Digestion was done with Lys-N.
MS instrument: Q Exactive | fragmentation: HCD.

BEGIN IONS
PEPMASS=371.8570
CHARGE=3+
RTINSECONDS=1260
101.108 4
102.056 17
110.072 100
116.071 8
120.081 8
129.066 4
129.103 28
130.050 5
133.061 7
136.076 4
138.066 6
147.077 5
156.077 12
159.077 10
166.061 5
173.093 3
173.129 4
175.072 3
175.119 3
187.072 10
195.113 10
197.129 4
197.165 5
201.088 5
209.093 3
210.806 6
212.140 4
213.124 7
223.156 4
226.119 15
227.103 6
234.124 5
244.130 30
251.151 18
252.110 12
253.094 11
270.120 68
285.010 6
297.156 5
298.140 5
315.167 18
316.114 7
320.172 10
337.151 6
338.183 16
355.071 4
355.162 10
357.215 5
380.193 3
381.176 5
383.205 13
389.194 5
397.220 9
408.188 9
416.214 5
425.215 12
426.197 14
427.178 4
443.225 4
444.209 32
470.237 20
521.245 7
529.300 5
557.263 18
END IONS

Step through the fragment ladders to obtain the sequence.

Given a precursor m/z of 371.8570 and a charge of 3+, the neutral mass equals 1112.549 Da.

Reading from the C-terminal end, the y series starts at water plus a proton (19.018):
y1 133.061: +114.043 = N
y2 270.120: +137.059 = H
y3 383.205: +113.085 = L/I
y4 470.237: +87.032 = S
y5 557.263: +87.026 = S
Gap between the last y ion and the whole peptide (MH+): 556.29 = an unresolved gap

With a proton (1.007) as the starting point, the b ladder from the N-terminus reads:
b2 244.130: +243.123 = a mass that would fit D + K, or R + S
b3 315.167: +71.037 = A
b4 444.209: +129.042 = E

The complement of y 557.263 lies 113.09 from b 444.209: L/I

So far the sequence reads (243.123 Da)AELSSLHN, with masses in place of the unread parts. I and L are not distinguished.

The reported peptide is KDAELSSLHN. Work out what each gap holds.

The gap of 243.123 is KD, calculated 243.122.
The whole peptide comes to 1112.546 Da, against 1112.549 measured.

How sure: very high
Explained peaks:
- 101.108: a1
- 102.056: immonium E
- 110.072: immonium H
- 133.061: y1
- 147.077: SS-CO internal
- 159.077: DA-CO internal
- 173.093: AE-CO internal
- 175.072: SS internal
- 187.072: DA internal
- 201.088: AE internal
- 223.156: LH-CO internal
- 226.119: b2-H2O
- 227.103: b2-NH3
- 244.130: b2
- 251.151: LH internal
- 252.110: y2-H2O
- 253.094: y2-NH3
- 270.120: y2
- 297.156: b3-H2O
- 298.140: b3-NH3
- 315.167: b3
- 316.114: DAE internal
- 320.172: SLH-H2O internal
- 338.183: SLH internal
- 383.205: y3
- 416.214: a4
- 425.215: SSLH internal
- 426.197: b4-H2O
- 444.209: b4
- 470.237: y4
- 557.263: y5